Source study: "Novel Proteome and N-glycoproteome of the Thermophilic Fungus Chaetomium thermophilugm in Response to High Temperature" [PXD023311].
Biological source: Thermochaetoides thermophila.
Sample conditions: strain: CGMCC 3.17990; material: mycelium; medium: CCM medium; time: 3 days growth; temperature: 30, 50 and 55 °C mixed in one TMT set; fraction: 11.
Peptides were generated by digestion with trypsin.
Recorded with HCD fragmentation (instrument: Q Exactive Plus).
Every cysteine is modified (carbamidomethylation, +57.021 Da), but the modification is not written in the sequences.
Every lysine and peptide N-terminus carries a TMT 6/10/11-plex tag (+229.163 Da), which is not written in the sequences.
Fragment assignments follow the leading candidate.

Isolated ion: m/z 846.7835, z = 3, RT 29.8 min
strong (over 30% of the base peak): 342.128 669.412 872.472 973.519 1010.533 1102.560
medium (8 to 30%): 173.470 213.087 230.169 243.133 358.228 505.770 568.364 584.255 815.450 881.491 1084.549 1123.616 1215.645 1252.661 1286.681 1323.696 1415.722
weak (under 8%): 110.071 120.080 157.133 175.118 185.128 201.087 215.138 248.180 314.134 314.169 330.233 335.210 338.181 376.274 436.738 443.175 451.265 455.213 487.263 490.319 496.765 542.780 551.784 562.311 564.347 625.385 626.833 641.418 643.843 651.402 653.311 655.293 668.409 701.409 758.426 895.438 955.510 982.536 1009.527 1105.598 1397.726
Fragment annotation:
110.071  imm H
157.133  int(AI-CO)
175.118  y1
185.128  int(AI)
201.087  int(EA)
213.087  int(PD)
215.138  int(LT)
230.169  tag ion
243.133  int(EI)
314.134  int(TPD)
314.169  int(IEA)
330.233  a1
338.181  y2
342.128  int(PDE)
358.228  b1
436.738  y8²⁺
443.175  int(TPDE)
451.265  y3
455.213  int(PDEI)
487.263  y9²⁺
542.780  y10-H2O²⁺
551.784  y10²⁺
564.347  y4
568.364  b3
584.255  int(PDEIE)
641.418  a4
643.843  y12²⁺
651.402  b4-H2O
653.311  int(PLTPDE)
655.293  int(PDEIEA)
669.412  b4
701.409  y5
758.426  y6
815.450  y7
872.472  y8
881.491  b6
955.510  y9-H2O
973.519  y9
982.536  a7
1010.533  b7
1084.549  y10-H2O
1102.560  y10
1105.598  b8-H2O
1123.616  b8
1215.645  y11
1252.661  b9
1286.681  y12
1323.696  b10
1397.726  y13-H2O
1415.722  y13
Peptide candidates:
1) QPLTPDEIEAIETGGGHLLYR [99%]
PTMs: only the fixed ones | Precursor error: -1.6 ppm | Intensity explained: 91% | Bond coverage: 18 of 20 | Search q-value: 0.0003 | Species: Chaetomium thermophilum | Measured neutral mass: 2537.329 Da | Order taken from the database: P2-L3, P5-D6